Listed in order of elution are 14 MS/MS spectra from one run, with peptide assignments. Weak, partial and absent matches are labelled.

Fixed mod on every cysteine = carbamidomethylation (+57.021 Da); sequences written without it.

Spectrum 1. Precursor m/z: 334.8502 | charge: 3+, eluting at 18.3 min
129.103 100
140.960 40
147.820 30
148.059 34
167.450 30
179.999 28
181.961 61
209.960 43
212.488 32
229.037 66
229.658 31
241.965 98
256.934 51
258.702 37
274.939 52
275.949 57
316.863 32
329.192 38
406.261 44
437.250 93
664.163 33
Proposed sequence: unidentified

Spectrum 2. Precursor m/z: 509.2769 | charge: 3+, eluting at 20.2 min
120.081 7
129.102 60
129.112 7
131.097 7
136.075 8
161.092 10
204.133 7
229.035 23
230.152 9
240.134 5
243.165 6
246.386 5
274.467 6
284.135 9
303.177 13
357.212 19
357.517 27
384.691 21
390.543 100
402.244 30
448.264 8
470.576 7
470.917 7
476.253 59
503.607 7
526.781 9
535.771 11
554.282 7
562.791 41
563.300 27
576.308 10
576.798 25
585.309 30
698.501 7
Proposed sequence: KLDPRREGGDQRV
Confidence: very likely
Other candidates: none
Peaks accounted for: {"402.244": "y3", "585.309": "y10²⁺", "390.543": "y10³⁺", "357.212": "b3", "562.791": "b10²⁺", "576.308": "y10-H2O²⁺", "576.798": "y10-NH3²⁺", "554.282": "b10-NH3²⁺", "503.607": "p-NH3³⁺", "129.112": "imm(R)"}

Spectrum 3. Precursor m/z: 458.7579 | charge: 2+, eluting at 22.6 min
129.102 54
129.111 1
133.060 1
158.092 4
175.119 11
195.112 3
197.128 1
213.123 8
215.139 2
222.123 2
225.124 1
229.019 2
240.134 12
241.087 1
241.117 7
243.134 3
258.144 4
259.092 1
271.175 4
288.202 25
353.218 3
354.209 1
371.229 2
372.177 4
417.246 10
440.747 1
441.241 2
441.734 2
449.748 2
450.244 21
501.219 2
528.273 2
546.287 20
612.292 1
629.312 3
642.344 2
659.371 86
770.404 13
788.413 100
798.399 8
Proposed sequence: KELEELR
Confidence: likely
Other candidates: KELEEIR - long shot
The I/L forms fit the peaks equally well.
Peaks accounted for, taking the likeliest candidate: {"175.119": "y1", "288.202": "y2", "417.246": "y3", "546.287": "y4", "659.371": "y5", "788.413": "y6", "258.144": "b2", "371.229": "b3", "629.312": "b5", "158.092": "y1-NH3", "271.175": "y2-NH3", "528.273": "y4-H2O", "642.344": "y5-NH3", "770.404": "y6-H2O", "240.134": "b2-H2O", "241.117": "b2-NH3", "353.218": "b3-H2O", "612.292": "b5-NH3", "449.748": "p-H2O²⁺", "450.244": "p-NH3²⁺", "215.139": "int. EL-CO", "225.124": "int. EL-H2O", "243.134": "int. EL", "259.092": "int. EE", "372.177": "int. ELE", "501.219": "int. ELEE"}

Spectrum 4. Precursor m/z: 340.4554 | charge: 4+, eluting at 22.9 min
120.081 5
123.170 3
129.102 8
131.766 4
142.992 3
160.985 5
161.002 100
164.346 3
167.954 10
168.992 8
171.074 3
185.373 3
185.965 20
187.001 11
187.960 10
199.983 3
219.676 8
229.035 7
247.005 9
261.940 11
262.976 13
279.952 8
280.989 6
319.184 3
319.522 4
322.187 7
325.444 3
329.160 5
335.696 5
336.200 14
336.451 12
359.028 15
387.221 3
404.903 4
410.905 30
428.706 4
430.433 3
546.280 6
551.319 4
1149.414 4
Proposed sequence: unknown

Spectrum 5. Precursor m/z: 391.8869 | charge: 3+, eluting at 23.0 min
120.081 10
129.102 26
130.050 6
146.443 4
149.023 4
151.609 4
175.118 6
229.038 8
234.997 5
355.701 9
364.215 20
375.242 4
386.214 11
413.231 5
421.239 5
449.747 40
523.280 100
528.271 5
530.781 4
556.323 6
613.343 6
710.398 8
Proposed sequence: KFGNPGERLR
Confidence: near certain
Other candidates: none
Peaks accounted for: {"175.118": "y1", "364.215": "y6²⁺", "421.239": "y7²⁺", "449.747": "y8²⁺", "523.280": "y9²⁺", "556.323": "y4-NH3", "613.343": "y5-NH3", "710.398": "y6-NH3", "355.701": "y6-NH3²⁺", "386.214": "p-NH3³⁺", "120.081": "imm(F)"}

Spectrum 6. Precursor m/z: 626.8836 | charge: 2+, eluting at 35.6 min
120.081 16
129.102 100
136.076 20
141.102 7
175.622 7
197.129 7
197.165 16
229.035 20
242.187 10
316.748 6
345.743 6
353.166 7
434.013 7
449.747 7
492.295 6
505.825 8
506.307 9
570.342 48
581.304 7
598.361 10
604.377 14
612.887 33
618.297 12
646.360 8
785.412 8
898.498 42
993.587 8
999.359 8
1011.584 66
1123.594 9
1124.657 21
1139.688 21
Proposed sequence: no confident match

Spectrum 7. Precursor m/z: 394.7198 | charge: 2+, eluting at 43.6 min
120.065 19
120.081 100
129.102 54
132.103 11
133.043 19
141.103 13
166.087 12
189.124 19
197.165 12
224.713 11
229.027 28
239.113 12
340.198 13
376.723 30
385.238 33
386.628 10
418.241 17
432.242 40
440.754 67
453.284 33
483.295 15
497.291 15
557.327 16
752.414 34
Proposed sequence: unidentified

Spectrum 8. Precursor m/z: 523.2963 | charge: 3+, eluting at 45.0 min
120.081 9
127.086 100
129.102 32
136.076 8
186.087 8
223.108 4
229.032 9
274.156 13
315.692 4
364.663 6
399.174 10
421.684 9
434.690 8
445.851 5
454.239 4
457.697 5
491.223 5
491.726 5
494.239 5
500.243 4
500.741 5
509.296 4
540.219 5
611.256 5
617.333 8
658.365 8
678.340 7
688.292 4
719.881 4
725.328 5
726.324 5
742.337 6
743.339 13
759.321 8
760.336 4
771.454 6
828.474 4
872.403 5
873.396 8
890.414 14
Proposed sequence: no peptide assigned

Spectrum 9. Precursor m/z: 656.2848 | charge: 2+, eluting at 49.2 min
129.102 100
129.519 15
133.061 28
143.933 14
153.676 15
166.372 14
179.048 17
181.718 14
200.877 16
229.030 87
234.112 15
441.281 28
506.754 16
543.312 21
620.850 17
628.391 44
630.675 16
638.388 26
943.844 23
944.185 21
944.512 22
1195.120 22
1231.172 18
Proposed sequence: unassigned

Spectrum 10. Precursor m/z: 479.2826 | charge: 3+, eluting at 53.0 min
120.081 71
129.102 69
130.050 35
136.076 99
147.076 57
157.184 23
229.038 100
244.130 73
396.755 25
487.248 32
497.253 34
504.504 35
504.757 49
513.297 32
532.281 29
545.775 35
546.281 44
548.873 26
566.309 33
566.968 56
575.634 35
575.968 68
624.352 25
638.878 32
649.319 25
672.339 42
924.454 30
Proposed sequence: not identified

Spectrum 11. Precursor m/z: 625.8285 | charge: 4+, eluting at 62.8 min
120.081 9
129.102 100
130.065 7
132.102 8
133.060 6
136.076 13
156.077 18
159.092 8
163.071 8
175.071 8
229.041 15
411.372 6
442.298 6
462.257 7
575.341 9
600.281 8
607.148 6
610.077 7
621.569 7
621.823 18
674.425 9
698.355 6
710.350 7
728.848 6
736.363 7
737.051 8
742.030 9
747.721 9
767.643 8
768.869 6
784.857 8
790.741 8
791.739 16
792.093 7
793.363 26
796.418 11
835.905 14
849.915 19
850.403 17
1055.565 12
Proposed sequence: no confident match

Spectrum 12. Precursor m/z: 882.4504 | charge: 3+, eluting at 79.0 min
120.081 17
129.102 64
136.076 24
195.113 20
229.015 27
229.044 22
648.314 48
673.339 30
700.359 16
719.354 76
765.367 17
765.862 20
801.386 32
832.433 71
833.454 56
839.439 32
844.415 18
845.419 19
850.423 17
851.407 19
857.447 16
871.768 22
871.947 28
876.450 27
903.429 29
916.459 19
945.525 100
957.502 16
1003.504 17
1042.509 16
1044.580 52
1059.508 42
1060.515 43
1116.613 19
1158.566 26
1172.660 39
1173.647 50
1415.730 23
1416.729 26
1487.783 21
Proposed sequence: KERPADM[+15.9949]DKAWWKSFLNHLTR
Confidence: toss-up
Other candidates: none
Peaks accounted for: {"1487.783": "y11", "844.415": "b7", "1158.566": "b10", "765.862": "b12²⁺", "1003.504": "b16²⁺", "1060.515": "b17²⁺", "1059.508": "y17-NH3²⁺", "876.450": "p-H2O³⁺", "120.081": "imm(F)"}

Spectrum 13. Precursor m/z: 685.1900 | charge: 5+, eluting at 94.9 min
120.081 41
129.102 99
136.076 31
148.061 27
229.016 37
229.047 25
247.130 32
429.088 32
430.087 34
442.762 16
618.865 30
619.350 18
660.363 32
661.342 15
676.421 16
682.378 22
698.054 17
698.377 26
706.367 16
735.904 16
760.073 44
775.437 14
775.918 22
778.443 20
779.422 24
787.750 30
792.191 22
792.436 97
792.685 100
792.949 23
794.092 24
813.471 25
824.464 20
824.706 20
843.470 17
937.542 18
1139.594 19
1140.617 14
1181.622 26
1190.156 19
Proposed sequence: KKPEKGVQYLIERGFVPDTPVGVAHFLLQR
Confidence: toss-up
Other candidates: none
Peaks accounted for: {"676.421": "y5", "813.471": "y6", "442.762": "y7²⁺", "618.865": "y11²⁺", "775.437": "y14²⁺", "129.102": "b2²⁺", "120.081": "imm(F)", "136.076": "imm(Y)"}

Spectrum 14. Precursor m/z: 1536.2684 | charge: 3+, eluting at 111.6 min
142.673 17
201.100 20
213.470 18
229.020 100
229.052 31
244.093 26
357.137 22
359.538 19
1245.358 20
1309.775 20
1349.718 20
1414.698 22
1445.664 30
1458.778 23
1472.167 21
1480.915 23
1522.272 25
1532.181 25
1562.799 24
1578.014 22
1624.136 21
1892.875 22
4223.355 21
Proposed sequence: unknown

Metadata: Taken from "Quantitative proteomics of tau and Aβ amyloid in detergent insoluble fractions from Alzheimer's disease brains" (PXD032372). Sample source (organism): Homo sapiens. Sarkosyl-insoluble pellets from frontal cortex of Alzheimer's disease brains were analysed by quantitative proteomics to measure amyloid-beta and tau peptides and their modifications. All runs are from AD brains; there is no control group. Sample conditions: material: frontal cortex; clinical group: Alzheimer's disease. Digestion: Lys-N. Spectra were recorded on Orbitrap Eclipse using HCD fragmentation.